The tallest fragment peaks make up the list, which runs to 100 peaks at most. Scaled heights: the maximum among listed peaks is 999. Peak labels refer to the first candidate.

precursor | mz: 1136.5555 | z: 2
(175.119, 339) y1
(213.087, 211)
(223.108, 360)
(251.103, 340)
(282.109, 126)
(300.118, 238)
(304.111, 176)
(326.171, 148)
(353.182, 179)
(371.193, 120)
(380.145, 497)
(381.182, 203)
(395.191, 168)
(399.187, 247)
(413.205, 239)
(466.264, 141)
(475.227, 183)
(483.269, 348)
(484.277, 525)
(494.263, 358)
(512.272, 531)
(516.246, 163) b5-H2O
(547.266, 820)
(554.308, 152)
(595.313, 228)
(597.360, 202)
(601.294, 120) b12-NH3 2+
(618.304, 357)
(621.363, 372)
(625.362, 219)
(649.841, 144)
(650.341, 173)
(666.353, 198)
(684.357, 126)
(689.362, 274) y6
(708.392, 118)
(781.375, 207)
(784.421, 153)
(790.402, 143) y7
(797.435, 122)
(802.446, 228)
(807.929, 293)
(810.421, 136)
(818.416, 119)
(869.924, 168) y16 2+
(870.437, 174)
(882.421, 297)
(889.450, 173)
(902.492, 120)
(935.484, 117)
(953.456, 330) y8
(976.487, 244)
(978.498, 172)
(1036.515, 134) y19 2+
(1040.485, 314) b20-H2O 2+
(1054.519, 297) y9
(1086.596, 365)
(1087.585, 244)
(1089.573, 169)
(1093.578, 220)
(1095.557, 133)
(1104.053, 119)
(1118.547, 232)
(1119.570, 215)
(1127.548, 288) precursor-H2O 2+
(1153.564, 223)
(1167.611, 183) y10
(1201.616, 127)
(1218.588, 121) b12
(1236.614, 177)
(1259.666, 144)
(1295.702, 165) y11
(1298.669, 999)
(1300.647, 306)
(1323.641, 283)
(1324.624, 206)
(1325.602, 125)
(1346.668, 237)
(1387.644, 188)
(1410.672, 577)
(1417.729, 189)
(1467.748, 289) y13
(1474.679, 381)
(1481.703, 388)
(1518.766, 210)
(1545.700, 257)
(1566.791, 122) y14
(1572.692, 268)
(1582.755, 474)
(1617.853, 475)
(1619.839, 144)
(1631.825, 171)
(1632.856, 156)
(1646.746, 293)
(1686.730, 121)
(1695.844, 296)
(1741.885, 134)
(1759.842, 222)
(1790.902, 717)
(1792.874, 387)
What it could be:
* LSAFDGDVGDKITYTLSENAR (very likely, 90%)
Formula: C98H154N26O36
Calculated mass: 2271.1019 Da
Precursor error: -2.4 ppm
Bond coverage: 11 of 20
Observed mass: 2271.096 Da
Order taken from the database: L1-S2, A3-D5, G6-D7, G9-D10, L16-A20

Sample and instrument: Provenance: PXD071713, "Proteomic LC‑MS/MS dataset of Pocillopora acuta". The biological material was derived from Pocillopora acuta. Sample details: material: whole larvae (pool of 10); time: planula larva. Proteolysis was carried out with trypsin. MS2 spectra: HCD, acquired on Q Exactive HF.